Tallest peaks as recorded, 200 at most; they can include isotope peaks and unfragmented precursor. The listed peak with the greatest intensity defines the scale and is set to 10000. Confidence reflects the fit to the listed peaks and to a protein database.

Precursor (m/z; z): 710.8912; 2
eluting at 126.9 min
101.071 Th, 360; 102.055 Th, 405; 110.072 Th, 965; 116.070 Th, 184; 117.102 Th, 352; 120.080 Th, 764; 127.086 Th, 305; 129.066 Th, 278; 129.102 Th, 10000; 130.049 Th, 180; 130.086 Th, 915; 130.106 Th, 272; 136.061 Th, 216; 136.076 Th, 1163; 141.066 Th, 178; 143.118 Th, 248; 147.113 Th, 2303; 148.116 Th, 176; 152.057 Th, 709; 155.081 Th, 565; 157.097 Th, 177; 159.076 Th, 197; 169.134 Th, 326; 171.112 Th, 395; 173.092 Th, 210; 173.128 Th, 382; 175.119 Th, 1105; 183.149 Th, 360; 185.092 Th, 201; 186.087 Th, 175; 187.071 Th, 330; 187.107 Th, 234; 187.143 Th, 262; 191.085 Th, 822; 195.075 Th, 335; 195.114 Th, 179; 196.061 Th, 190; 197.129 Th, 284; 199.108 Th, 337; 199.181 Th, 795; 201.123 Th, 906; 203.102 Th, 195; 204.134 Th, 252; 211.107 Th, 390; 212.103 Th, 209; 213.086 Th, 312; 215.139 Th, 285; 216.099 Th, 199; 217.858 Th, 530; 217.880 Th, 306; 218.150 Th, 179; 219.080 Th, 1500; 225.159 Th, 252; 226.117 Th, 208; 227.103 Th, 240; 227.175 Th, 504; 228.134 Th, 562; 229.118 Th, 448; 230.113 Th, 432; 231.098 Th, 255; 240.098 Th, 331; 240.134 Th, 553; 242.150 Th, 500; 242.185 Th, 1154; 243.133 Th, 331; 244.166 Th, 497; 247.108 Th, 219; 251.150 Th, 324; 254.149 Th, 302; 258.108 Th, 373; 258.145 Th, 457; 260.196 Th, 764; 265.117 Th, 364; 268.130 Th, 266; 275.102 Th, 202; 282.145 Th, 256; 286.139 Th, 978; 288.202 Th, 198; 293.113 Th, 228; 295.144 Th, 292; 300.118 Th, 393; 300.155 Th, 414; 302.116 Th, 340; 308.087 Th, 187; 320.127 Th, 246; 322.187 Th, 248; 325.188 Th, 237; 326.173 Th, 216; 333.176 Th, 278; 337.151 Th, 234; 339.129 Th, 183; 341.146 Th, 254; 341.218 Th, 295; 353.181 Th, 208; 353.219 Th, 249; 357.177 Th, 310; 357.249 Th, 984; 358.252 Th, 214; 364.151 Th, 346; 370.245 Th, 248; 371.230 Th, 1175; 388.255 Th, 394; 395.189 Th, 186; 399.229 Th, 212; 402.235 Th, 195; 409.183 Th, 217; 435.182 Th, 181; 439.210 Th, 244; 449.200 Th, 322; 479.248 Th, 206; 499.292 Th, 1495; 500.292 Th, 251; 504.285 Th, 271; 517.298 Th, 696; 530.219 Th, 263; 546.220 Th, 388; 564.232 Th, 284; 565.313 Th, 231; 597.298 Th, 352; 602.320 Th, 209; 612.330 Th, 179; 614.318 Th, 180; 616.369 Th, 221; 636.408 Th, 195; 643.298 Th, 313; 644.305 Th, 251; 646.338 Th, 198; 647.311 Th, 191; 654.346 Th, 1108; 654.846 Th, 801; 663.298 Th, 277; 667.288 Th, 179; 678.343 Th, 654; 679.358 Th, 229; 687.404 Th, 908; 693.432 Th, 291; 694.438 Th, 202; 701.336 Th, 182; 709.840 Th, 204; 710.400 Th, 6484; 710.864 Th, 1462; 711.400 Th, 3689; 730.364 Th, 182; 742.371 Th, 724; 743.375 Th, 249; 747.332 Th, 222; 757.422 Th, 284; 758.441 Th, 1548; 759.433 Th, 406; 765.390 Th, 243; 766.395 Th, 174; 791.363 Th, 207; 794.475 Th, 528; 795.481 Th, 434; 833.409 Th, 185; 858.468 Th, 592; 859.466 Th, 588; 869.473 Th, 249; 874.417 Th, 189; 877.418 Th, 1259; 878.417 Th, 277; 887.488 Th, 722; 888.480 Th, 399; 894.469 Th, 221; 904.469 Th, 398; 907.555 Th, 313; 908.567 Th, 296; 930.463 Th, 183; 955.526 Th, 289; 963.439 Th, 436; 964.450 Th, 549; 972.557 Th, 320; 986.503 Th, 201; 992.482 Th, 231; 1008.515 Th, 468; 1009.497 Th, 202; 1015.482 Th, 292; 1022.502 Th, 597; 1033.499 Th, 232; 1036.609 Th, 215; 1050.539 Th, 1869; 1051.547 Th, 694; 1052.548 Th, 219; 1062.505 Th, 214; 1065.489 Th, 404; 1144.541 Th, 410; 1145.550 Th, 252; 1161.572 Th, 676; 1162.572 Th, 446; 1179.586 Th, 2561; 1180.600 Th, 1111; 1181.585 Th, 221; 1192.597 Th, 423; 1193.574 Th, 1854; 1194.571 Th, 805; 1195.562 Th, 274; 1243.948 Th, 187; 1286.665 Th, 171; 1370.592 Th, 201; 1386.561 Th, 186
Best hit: IKEYEAAVEQLK
Probability correct: 99%
PTMs: none
Backbone bonds with an ion: 11 of 11
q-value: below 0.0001
Organism: Danio rerio
Precursor neutral mass: 1419.768 Da
Order not shown by the fragments: none
Peak identities:
ion	m/z
y1-H2O	129.10
y10	1179.59
y1	147.11
y9	1050.54
y7	758.44
y4-H2O	499.29
b3	371.23
imm Y	136.08
b2	242.19
y11++	654.35
y1-NH3	130.09
y6	687.40
y11++ iso1	654.85
y2	260.20
y8	887.49
y4	517.30
y9 iso1	1051.55
b10	1161.57
internal AAV	242.15
b10 iso1	1162.57
internal AVE	300.16
b10-NH3	1144.54
imm E	102.06
b8	904.47
y3	388.26
imm Q	101.07
internal YEA	364.15
internal VEQ	357.18
y1-H2O iso1	130.11
internal AVE-H2O	282.15
b10-NH3 iso1	1145.55
b2-NH3	225.16
y4-H2O iso1	500.29
b3-H2O	353.22
y8-H2O	869.47
y3-H2O	370.25
y5	616.37
y9 iso2	1052.55
y1 iso1	148.12
Likely co-fragmented peptide: M(ox)ATQLTGPVM(ox)PIK (2+, m/z 709.87): b2 219.08, b3 320.13, y3 357.25, y4 504.29, y7 757.42

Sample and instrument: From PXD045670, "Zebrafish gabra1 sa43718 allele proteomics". Source species: Danio rerio. Peptides were produced with trypsin as the protease. Which instrument? Q Exactive.